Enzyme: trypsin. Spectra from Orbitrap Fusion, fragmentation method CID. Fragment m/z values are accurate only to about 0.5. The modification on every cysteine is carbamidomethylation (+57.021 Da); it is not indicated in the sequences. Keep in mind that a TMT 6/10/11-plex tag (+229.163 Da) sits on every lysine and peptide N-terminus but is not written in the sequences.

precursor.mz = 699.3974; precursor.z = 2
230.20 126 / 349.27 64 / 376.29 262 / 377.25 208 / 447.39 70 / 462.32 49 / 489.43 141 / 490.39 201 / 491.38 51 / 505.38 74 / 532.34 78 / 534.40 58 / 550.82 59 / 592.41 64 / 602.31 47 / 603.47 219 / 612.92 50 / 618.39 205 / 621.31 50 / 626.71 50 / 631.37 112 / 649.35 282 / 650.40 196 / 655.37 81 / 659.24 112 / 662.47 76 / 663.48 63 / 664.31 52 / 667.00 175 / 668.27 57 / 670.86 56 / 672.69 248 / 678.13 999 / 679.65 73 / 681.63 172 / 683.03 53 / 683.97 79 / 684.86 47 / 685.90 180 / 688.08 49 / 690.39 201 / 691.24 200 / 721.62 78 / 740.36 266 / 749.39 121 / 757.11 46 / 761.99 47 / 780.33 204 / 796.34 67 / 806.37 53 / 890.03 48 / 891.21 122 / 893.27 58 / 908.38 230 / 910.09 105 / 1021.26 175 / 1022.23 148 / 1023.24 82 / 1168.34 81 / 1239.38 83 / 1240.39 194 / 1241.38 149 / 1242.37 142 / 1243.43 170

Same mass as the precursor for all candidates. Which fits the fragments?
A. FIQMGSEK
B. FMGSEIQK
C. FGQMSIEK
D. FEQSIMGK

A, sequence FIQMGSEK. Ion types: b and y; matched: 13 for A, 5 for B, 8 for C and 5 for D.

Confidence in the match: 99%
Marked peaks: 349.27 [a1] | 376.29 [y1] | 462.32 [a2] | 490.39 [b2] | 491.38 [b2 isotope] | 505.38 [y2] | 592.41 [y3] | 618.39 [b3] | 631.37 [y4-H2O] | 649.35 [y4] | 690.39 [precursor-H2O^2] | 749.39 [b4] | 780.33 [y5] | 806.37 [b5] | 893.27 [b6] | 908.38 [y6]